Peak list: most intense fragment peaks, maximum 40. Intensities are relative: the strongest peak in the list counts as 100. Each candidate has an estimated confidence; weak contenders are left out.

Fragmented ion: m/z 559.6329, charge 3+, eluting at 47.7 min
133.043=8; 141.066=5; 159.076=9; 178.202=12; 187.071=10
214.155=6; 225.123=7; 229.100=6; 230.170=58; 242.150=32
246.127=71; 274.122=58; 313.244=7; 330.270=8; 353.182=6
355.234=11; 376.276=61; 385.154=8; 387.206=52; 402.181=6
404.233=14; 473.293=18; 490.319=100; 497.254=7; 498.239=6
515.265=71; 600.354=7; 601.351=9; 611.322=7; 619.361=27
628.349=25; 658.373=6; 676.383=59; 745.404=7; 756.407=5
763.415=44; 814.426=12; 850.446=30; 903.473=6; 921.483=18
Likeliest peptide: C(+57.02)LLQIQASSGENK(+229.16)
Confidence in the match: firm
Next best: none close
Mods: carbamidomethylation on C1 and a TMT 6/10/11-plex tag on K13
Elemental formula: C67[13C]4H122N19[15N]O24S
Theoretical neutral mass: 1675.8766 Da
Precursor mass error: +0.2 ppm
Cleavages seen: 11 of 12
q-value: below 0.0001
From protein: Mitochondrial carnitine/acylcarnitine carrier protein (Slc25a20, Q9Z2Z6)
Order taken from the database: C1-L2
Matched peaks: {"y1": 376.28, "y2": 490.32, "y3": 619.36, "y4": 676.38, "y5": 763.42, "y6": 850.45, "y7": 921.48, "b2": 274.12, "b3": 387.21, "b4": 515.27, "b5": 628.35, "b6": 756.41, "y2-NH3": 473.29, "y3-H2O": 601.35, "y4-H2O": 658.37, "y5-H2O": 745.40, "y7-H2O": 903.47, "b4-H2O": 497.25, "b4-NH3": 498.24, "b5-NH3": 611.32, "a1": 133.04, "a2": 246.13, "a5": 600.35, "internal-AS-H2O": 141.07, "internal-AS": 159.08, "internal-GE": 187.07, "internal-LQ-CO": 214.16, "internal-LQ": 242.15, "internal-LLQ": 355.23, "whole tag": 230.17}

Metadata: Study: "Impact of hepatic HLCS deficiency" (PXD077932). The material is from Mus musculus. Digestion of the proteins employed trypsin. Mass spectrometer: Orbitrap Fusion Lumos. Fragmentation method: HCD.